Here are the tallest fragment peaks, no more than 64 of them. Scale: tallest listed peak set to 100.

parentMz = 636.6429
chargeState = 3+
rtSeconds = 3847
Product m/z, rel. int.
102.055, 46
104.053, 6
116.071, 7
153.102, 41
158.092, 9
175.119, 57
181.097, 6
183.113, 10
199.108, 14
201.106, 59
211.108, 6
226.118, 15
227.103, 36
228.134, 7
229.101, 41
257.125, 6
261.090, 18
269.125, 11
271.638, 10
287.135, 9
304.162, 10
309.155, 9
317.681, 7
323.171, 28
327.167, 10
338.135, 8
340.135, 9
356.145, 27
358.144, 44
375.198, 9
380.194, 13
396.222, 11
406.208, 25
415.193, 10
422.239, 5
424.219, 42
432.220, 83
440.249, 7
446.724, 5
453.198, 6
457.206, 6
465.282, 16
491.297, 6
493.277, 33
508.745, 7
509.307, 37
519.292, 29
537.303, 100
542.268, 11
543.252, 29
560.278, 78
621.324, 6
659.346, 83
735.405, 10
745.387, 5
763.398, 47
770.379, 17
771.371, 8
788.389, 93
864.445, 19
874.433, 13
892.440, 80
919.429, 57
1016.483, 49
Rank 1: PPQTLPEEPMEVQGAER
Confidence in the match: 0.99
Modified residues: none | Calculated monoisotopic mass: 1906.9095 Da | Precursor error: -1.4 ppm | Cleavages seen: 13 of 16 | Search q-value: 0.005 | Protein match: Large proline-rich protein BAG6 (Bag6, Q9Z1R2) | Position in protein: 968-984
Peak identities: y1 (175.12), y2 (304.16), y3 (375.20), y4 (432.22), y5 (560.28), y6 (659.35), y7 (788.39), y8 (919.43), y9 (1016.48), y9++ (508.75), b3 (323.17), b4 (424.22), b5 (537.30), b7 (763.40), b8 (892.44), y1-NH3 (158.09), y2-NH3 (287.14), y4-NH3 (415.19), y5-H2O (542.27), y5-NH3 (543.25), y5-H2O++ (271.64), y7-H2O (770.38), b4-H2O (406.21), b5-H2O (519.29), b7-H2O (745.39), b8-H2O (874.43), a4 (396.22), a5 (509.31), a7 (735.41), a8 (864.45), int. PE-CO (199.11), int. PM-CO (201.11), int. PQ (226.12), int. PE (227.10), int. VQ (228.13), int. PM (229.10), int. QGA (257.13), int. ME (261.09), int. PQT-H2O (309.16), int. PQT (327.17), int. PEE-H2O (338.14), int. EPM-H2O (340.14), int. PEE (356.15), int. EPM (358.14), int. PQTL (440.25), int. PEEP (453.20), immonium E (102.06), immonium M (104.05)

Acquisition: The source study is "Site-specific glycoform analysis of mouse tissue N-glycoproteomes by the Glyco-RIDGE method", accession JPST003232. The sample under study is from Mus musculus. For digestion, trypsin was used. The measurements were made on LTQ Orbitrap Velos.